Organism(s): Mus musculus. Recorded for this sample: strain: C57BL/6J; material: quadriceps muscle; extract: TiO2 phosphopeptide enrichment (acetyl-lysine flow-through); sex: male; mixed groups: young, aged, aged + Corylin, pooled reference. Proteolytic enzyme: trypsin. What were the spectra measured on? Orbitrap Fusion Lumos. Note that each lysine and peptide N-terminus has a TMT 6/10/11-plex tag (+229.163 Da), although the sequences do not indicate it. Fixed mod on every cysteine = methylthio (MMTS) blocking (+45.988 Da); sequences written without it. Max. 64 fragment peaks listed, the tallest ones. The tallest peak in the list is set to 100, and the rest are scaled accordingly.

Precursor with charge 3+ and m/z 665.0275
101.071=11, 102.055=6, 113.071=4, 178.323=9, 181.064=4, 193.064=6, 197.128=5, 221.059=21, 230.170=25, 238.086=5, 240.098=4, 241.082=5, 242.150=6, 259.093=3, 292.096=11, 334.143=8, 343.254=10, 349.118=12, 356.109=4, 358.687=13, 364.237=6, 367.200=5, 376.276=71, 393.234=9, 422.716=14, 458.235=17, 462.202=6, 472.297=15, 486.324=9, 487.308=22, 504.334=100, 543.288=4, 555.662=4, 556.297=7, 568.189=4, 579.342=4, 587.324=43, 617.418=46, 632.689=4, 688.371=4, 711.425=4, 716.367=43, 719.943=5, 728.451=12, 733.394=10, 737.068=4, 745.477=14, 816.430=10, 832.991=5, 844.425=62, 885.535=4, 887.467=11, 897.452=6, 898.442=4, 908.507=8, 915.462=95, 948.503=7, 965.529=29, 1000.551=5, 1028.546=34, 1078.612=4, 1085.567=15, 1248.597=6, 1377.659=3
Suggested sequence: IEDEQALGM[+31.9898]QLQK
Confidence: 90%
PTMs: dioxidation on M9; Formula: C79[13C]8H147N19[15N]2O29S; Precursor mass error: +0.2 ppm; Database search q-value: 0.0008; Neutral mass: 1992.061 Da
What each peak is: 376.276 y(1) +K | 504.334 y(2) +Q | 617.418 y(3) +L | 745.477 y(4) +Q | 908.507 y(5) +M[+31.9898] | 965.529 y(6) +G | 1078.612 y(7) +L | 343.254 b(1) +I | 472.297 b(2) +E | 587.324 b(3) +D | 716.367 b(4) +E | 844.425 b(5) +Q | 915.462 b(6) +A | 1028.546 b(7) +L | 1085.567 b(8) +G | 1248.597 b(9) +M[+31.9898] | 486.324 y(2)-H2O | 487.308 y(2)-NH3 | 728.451 y(4)-NH3 | 948.503 y(6)-NH3 | 897.452 b(6)-H2O | 898.442 b(6)-NH3 | 688.371 a(4) | 816.430 a(5) | 887.467 a(6) | 1000.551 a(7) | 193.064 int(GM[+31.9898]-CO) | 221.059 int(GM[+31.9898]) | 242.150 int(QL) | 292.096 int(M[+31.9898]Q) | 334.143 int(LGM[+31.9898]) | 349.118 int(GM[+31.9898]Q) | 462.202 int(LGM[+31.9898]Q) | 101.071 immonium Q | 102.055 immonium E | 230.170 intact tag